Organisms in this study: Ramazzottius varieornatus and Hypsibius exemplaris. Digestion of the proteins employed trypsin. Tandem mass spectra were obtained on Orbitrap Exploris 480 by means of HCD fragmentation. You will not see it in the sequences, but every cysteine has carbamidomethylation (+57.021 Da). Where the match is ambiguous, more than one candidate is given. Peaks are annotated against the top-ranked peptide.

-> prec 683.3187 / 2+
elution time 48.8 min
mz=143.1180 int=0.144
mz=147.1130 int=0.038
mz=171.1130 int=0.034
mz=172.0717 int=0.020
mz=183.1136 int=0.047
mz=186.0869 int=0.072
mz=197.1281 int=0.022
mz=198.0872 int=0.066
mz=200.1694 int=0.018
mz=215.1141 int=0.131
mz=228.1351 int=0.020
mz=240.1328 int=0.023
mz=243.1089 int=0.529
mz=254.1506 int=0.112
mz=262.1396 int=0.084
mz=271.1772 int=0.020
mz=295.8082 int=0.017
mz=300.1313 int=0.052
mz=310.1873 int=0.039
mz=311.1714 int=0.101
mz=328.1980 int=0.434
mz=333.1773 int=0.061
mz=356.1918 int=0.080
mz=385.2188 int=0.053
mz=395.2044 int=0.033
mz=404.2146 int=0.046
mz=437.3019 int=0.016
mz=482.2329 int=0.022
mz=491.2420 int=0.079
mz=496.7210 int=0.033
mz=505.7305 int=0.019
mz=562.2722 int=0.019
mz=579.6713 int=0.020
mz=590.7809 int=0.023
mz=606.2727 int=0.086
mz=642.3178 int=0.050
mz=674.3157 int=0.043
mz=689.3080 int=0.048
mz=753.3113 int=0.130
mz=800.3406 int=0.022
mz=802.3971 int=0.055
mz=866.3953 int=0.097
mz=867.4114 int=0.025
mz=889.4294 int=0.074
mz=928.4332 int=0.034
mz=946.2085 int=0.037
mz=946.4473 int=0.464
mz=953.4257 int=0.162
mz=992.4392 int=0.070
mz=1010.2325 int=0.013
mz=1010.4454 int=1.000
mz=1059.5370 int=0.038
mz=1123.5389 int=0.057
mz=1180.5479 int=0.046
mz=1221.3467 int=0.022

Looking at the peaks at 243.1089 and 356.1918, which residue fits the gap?
The residue mass of leucine or isoleucine (L/I) is 113.0841, which matches the gap of 113.0829.

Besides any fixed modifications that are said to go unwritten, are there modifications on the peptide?
Yes, namely oxidation on M9.

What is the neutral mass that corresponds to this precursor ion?
A neutral mass of 1364.623 Da follows from (m/z − 1.00728) × 2.

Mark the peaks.
147.1130 [y1 +K], 262.1396 [y2 +D], 333.1773 [y3 +A], 404.2146 [y4 +A], 491.2420 [y5 +S], 606.2727 [y6 +D], 753.3113 [y7 +M[Oxidation]], 866.3953 [y8 +L], 953.4257 [y9 +S], 1010.4454 [y10 +G], 505.7305 [y10++], 1123.5389 [y11 +I], 562.2722 [y11++], 1180.5479 [y12 +G], 590.7809 [y12++], 186.0869 [b3 +GGA], 243.1089 [b4 +G], 356.1918 [b5 +I], 689.3080 [y7-CH4SO], 802.3971 [y8-CH4SO], 889.4294 [y9-CH4SO], 946.4473 [y10-CH4SO], 992.4392 [y10-H2O], 496.7210 [y10-H2O++], 1059.5370 [y11-CH4SO], 395.2044 [b6-H2O], 482.2329 [b7-H2O], 215.1141 [a4], 328.1980 [a5], 674.3157 [parent-H2O++], 143.1180 [int(GI-CO)], 171.1130 [int(GI)], 228.1351 [int(GIG)]

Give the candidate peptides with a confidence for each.
#1 GGAGIGSLM[Oxidation]DSAADK - firm, 99%

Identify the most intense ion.
The peak at m/z 1010.4454 is y10: the last 10 residues (GSLMDSAADK), charge 1+.

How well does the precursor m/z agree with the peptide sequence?
The m/z calculates to 683.3194, so the error is -1.0 ppm.

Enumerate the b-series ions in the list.
b3, b4 and b5.

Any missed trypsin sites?
None were missed.